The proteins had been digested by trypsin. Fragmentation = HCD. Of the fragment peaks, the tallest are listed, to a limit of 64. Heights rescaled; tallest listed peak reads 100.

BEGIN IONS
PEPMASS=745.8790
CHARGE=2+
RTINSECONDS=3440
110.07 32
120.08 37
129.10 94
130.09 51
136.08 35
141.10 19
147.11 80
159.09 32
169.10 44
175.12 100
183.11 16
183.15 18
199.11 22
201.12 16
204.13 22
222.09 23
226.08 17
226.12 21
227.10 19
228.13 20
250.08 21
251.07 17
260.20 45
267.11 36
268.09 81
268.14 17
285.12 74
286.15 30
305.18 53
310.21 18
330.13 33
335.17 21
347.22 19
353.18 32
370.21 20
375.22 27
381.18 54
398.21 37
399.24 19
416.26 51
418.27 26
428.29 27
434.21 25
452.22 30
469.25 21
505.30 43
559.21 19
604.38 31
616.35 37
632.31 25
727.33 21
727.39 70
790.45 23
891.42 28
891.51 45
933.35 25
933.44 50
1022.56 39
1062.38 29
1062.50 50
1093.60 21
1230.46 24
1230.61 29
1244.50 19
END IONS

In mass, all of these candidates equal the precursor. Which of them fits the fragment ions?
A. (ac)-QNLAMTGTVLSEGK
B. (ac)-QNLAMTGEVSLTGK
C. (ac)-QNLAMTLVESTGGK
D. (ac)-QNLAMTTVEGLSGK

B, namely (ac)-QNLAMTGEVSLTGK. Per candidate, the matched b and y ions number 5 for A, 9 for B, 6 for C and 5 for D.

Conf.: 99%
Ions assigned: y1+ = 147.11, y2+ = 204.13, y3+ = 305.18, y4+ = 418.27, y5+ = 505.30, y6+ = 604.38, y8+ = 790.45, b2+ = 285.12, b3+ = 398.21, b4+ = 469.25, y1-H2O+ = 129.10, y1-NH3+ = 130.09, b2-H2O+ = 267.11, b2-NH3+ = 268.09, b3-NH3+ = 381.18, b4-NH3+ = 452.22, a3+ = 370.21